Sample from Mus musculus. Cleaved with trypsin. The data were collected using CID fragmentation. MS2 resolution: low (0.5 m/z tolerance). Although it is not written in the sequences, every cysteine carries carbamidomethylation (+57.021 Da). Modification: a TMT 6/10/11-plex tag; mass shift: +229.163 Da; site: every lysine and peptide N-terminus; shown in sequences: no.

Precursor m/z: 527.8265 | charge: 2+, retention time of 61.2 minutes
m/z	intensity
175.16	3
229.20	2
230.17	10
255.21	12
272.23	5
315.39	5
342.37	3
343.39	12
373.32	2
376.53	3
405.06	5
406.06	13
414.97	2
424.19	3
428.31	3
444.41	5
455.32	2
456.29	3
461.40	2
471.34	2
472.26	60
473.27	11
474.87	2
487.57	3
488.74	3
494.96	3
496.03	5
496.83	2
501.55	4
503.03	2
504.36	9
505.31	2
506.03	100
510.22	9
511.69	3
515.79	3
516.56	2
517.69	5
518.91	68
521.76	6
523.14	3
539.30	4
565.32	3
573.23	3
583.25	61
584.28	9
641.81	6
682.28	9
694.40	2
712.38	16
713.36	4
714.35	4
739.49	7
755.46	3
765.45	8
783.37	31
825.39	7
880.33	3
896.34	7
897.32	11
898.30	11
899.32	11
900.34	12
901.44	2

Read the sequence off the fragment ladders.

At charge 2+, a precursor m/z of 527.8265 gives a neutral mass of 1053.638 Da.

y ladder from the C-terminus, baseline water + proton = 19.018:
y1 175.16: +156.14 = R
y2 272.23: +97.07 = P
y? 583.25: +311.02 = a gap that this step does not resolve
y? 712.38: +129.13 = E
Final y -> MH+: 342.27 = L/I with the terminal +229.16

The b series is read from the N-terminus and starts from a proton (1.007):
b1 343.39: +342.38 = L/I with the terminal +229.16
b2 472.26: +128.87 = E
b4 682.28: +210.02 = a gap that may be L/I + P (this step gives no order)
b5 783.37: +101.09 = T
Subtract the last b ion from the whole peptide (MH+, less water): 253.27 = a gap that may be P + R (this step gives no order)

The steps fix LE{210.02}TPR, where a mass stands for residues that they leave open. Any L could be I.

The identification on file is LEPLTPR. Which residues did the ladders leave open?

Gap 210.02 -> PL (210.137)
The peptide's calculated mass is 1053.639 Da.

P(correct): 95%
Ions assigned:
m/z 175.16: y1
m/z 272.23: y2
m/z 343.39: b1
m/z 472.26: b2
m/z 473.27: b2 isotope
m/z 518.91: precursor-H2O^2
m/z 565.32: y5-H2O
m/z 583.25: y5
m/z 584.28: y5 isotope
m/z 682.28: b4
m/z 694.40: y6-H2O
m/z 712.38: y6
m/z 713.36: y6 isotope
m/z 755.46: a5
m/z 765.45: b5-H2O
m/z 783.37: b5